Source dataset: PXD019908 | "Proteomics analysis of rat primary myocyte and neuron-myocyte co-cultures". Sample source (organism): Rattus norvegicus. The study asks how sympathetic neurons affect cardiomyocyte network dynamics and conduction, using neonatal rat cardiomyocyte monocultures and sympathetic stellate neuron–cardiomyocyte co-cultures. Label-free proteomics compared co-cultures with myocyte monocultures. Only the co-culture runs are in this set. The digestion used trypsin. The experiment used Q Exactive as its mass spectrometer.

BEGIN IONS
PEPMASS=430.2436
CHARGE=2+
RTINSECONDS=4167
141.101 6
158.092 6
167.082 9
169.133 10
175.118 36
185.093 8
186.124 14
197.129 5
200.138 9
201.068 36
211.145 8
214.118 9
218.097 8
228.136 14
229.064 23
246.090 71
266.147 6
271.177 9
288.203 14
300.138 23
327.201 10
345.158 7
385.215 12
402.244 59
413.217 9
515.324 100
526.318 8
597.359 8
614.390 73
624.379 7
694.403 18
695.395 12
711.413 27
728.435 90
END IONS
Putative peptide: MNVLNIR, probability 0.99
PTMs: none
Calculated mass: 858.4746 Da
Precursor error: -2.2 ppm
Matched intensity: 75%
Source protein: Beta-galactosidase (Glb1, A6I3N5)
Residues: 462-468
Organism: Rattus norvegicus
Stretches of unproven order: none
Annotation:
175.118: y1
288.203: y2
402.244: y3
515.324: y4
614.390: y5
728.435: y6
246.090: b2
345.158: b3
158.092: y1-NH3
271.177: y2-NH3
385.215: y3-NH3
597.359: y5-NH3
711.413: y6-NH3
229.064: b2-NH3
218.097: a2
186.124: int. NV-CO
214.118: int. NV
327.201: int. NVL